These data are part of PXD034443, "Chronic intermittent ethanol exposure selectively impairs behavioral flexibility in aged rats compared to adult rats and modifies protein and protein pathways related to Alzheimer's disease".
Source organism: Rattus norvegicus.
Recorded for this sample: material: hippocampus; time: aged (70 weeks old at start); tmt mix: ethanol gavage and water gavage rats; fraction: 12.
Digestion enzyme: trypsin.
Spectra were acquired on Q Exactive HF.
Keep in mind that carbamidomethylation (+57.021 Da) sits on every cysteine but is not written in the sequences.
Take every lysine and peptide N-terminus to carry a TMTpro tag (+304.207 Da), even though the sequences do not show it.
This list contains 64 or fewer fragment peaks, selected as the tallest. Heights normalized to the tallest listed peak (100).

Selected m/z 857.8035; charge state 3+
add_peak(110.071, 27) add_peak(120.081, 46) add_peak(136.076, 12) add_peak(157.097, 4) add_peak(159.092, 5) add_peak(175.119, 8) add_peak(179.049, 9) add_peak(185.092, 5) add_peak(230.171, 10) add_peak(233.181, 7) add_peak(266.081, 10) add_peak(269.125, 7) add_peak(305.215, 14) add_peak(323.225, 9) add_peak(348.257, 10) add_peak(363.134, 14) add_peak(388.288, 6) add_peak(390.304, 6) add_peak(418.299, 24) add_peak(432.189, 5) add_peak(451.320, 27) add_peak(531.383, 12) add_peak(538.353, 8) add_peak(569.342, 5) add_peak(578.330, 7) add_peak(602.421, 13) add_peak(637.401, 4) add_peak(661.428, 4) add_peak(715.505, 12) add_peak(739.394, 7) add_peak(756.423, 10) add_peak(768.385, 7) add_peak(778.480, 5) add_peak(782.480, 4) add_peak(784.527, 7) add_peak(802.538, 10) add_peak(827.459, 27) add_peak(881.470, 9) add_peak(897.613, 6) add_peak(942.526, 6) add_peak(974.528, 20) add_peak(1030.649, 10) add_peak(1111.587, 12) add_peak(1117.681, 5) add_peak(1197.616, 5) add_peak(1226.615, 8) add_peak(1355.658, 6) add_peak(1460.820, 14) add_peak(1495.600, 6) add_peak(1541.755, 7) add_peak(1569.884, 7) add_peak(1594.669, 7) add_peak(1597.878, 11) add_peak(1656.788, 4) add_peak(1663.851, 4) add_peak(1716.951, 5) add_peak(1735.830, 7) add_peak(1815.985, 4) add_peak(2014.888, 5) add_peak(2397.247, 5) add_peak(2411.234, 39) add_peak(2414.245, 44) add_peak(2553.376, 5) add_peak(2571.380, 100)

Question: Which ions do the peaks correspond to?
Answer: 451.320 -> y1, 538.353 -> y2, 756.423 -> y3, 827.459 -> y4, 974.528 -> y5, 1111.587 -> y6, 1226.615 -> y7, 1355.658 -> y8, 1541.755 -> y10, 1656.788 -> y11, 418.299 -> b1, 531.383 -> b2, 602.421 -> b3, 715.505 -> b4, 802.538 -> b5, 1030.649 -> b7, 1117.681 -> b8, 1460.820 -> b11, 1597.878 -> b12, 1815.985 -> b14, 739.394 -> y3-NH3, 784.527 -> b5-H2O, 897.613 -> b6-H2O, 390.304 -> a1, 1569.884 -> a12, 110.071 -> imm H, 120.081 -> imm F, 159.092 -> imm W, 305.215 -> tag ion

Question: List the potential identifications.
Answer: LIALSIDSVEDHFAW[+31.9898]SK (confidence 90%)